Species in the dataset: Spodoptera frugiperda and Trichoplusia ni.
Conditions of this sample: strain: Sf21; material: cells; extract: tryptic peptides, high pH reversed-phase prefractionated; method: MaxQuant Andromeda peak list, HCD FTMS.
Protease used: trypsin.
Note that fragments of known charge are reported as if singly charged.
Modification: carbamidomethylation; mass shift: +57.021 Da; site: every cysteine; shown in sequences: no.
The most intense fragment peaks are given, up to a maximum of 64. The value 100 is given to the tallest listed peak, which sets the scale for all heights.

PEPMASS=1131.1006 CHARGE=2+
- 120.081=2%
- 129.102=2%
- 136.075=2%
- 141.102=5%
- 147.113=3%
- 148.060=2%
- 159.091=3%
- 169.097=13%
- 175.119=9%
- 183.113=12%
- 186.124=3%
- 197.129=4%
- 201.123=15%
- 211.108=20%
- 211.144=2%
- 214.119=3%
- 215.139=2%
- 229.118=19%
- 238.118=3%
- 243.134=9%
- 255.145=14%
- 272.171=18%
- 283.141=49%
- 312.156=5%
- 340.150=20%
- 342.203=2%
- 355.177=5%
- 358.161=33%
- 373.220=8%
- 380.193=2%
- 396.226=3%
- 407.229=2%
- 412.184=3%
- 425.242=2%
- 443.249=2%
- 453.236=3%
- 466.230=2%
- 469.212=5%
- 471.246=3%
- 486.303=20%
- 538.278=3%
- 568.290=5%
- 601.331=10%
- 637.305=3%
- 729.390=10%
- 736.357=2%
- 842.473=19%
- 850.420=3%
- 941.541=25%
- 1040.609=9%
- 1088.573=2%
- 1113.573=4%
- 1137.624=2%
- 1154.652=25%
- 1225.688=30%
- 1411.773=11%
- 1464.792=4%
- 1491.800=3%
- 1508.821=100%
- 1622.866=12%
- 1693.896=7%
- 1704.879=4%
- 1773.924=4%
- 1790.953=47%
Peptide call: EVELPANPWANVVLQDLTPR 0.99
Modifications: none
Elemental formula: C102H161N27O31
Calculated mass: 2260.1852 Da
Mass error: +0.6 ppm
Explained intensity: 90%
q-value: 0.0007
Organism: Spodoptera frugiperda
Matched peaks: y1 (175.119) | y2 (272.171) | y3 (373.220) | y4 (486.303) | y5 (601.331) | y6 (729.390) | y7 (842.473) | y8 (941.541) | y9 (1040.609) | y10 (1154.652) | y11 (1225.688) | y12 (1411.773) | y13 (1508.821) | y14 (1622.866) | y15 (1693.896) | y16 (1790.953) | b2 (229.118) | b3 (358.161) | b4 (471.246) | y2-NH3 (255.145) | y10-NH3 (1137.624) | y13-NH3 (1491.800) | y16-NH3 (1773.924) | b2-H2O (211.108) | b3-H2O (340.150) | b4-H2O (453.236) | b7-NH3 (736.357) | a2 (201.123) | a4 (443.249) | PA-CO internal (141.102) | PA internal (169.097) | NV-CO internal (186.124) | LT-H2O internal (197.129) | LP internal (211.144) | NV internal (214.119) | LT internal (215.139) | EL internal (243.134) | PAN internal (283.141) | VEL internal (342.203) | PWA internal (355.177) | PANP internal (380.193) | LPAN internal (396.226) | PWANV internal (568.290) | PANPWA internal (637.305) | imm W (159.091)